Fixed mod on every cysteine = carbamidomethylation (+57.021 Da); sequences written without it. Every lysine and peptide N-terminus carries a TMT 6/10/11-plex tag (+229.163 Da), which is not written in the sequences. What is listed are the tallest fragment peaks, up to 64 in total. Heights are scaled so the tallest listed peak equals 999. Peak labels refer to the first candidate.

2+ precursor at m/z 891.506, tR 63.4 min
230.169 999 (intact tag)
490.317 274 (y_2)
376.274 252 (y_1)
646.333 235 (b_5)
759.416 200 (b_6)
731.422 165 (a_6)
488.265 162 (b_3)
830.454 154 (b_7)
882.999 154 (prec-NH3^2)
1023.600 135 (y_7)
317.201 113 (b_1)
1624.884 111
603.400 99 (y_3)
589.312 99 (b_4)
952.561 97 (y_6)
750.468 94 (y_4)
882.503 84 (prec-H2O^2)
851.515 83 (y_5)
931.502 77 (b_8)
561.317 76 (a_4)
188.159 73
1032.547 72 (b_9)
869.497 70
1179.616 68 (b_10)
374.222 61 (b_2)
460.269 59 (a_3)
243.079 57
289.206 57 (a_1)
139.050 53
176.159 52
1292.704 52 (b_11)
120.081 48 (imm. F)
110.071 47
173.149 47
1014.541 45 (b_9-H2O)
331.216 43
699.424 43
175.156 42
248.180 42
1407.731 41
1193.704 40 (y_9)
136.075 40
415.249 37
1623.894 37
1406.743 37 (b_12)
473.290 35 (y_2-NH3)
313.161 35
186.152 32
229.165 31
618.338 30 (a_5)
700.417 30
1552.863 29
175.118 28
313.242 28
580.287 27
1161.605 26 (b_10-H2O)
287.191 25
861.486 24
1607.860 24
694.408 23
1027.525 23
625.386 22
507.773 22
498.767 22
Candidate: SGNTGIATTFINK, 99%
Modifications: only the fixed ones; Intensity explained: 77%; Bond coverage: 12 of 12; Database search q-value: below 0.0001; Protein: Probable ATP-dependent RNA helicase DDX41 (Ddx41, Q91VN6); Residues: 526-538

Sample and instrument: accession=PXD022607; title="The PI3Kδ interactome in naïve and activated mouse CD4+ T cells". Origin (species): Mus musculus. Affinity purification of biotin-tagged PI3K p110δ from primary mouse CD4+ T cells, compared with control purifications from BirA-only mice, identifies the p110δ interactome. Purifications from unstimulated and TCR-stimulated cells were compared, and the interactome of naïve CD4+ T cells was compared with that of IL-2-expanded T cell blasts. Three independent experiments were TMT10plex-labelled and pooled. Proteins were subjected to digestion with trypsin. Recorded with HCD fragmentation (instrument: Q Exactive Plus).